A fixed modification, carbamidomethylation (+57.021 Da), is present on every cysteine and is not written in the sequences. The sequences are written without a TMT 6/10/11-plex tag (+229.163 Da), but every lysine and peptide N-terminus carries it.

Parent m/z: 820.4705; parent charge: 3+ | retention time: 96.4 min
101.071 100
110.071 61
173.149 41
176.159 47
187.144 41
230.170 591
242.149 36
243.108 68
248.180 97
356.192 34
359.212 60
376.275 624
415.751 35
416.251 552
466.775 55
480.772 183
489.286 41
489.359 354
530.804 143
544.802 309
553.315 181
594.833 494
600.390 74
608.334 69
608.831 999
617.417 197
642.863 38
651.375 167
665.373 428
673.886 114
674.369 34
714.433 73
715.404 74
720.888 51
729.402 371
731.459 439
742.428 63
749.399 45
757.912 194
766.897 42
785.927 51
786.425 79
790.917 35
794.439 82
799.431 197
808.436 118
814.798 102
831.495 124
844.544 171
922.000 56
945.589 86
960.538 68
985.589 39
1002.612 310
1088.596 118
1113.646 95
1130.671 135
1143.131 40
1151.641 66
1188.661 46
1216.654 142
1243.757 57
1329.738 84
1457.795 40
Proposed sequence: EKDEQQLQGTINQLK (99%)
Modified residues: only the fixed ones; Mass error: -4.2 ppm; Matched intensity: 78%; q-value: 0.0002
Peak assignments: 608.831 (b6^2) | 376.275 (y1) | 230.170 (tag ion) | 416.251 (b3^2) | 731.459 (y4) | 665.373 (b7^2) | 729.402 (b8^2) | 489.359 (y2) | 1002.612 (y7) | 544.802 (b5^2) | 799.431 (b10-18^2) | 617.417 (y3) | 757.912 (b9^2) | 480.772 (b4^2) | 844.544 (y5) | 1216.654 (b6) | 1130.671 (y8) | 831.495 (b3) | 1088.596 (b5) | 808.436 (b10^2) | 814.798 (p-17^3) | 101.071 (imm(Q)) | 1113.646 (y8-17) | 945.589 (y6) | 1329.738 (b7) | 600.390 (y3-17) | 714.433 (y4-17) | 960.538 (b4) | 243.108 (int NQ) | 359.212 (b1) | 1243.757 (y9) | 922.000 (b12^2) | 720.888 (b8-17^2) | 1188.661 (a6) | 749.399 (b9-17^2) | 1457.795 (b8) | 985.589 (y7-17) | 242.149 (int QL) | 356.192 (int INQ)

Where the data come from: The origin of the sample is Mus musculus. Experimental condition: material: primary lung fibroblasts; tmt channels: control, hypoosmotic, hyperosmotic, low temperature, high temperature (duplicates) mixed in one run. Proteins were subjected to digestion with trypsin. Acquisition: HCD on Q Exactive.